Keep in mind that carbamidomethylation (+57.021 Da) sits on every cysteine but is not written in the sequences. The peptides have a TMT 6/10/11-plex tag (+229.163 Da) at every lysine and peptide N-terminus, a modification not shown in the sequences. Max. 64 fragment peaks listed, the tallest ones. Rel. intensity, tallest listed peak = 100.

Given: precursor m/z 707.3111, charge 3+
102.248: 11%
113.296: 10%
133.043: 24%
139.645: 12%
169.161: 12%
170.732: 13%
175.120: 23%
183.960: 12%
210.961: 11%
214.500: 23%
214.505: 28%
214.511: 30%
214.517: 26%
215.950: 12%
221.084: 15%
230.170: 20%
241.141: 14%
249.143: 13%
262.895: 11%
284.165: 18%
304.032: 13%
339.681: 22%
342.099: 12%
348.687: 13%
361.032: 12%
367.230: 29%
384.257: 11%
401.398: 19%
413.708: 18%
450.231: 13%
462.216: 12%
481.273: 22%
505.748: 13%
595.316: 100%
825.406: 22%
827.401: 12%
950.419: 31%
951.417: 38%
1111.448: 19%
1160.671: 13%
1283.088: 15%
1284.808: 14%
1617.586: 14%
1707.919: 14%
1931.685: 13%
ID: HNNTEGQCGTCTNNQR
Probability correct: 99%
Modified residues: only the fixed ones
Formula: C77[13C]4H131N30[15N]O32S2
Theoretical neutral mass: 2118.9122 Da
Backbone bonds with an ion: 8 of 15
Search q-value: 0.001
Cleavage: one end was not made by the enzyme
What each peak is: y1 (175.12), y8 (950.42), b1 (367.23), b2 (481.27), b2(2+) (241.14), b3 (595.32), b4(2+) (348.69), b5 (825.41), b7(2+) (505.75), b4-18(2+) (339.68), imm. C(cam) (133.04), intact tag (230.17)

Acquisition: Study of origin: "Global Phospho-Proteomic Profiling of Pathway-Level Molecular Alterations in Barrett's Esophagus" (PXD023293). The sample was sourced from Homo sapiens. Experimental condition: material: esophageal biopsy; multiplexed: Barrett's esophagus, paired adjacent normal and non-Barrett's control biopsies. The peptides come from proteins digested with trypsin. Acquired on Q Exactive HF-X. Fragment m/z values are singly charged equivalents where a charge could be assigned, and as recorded otherwise.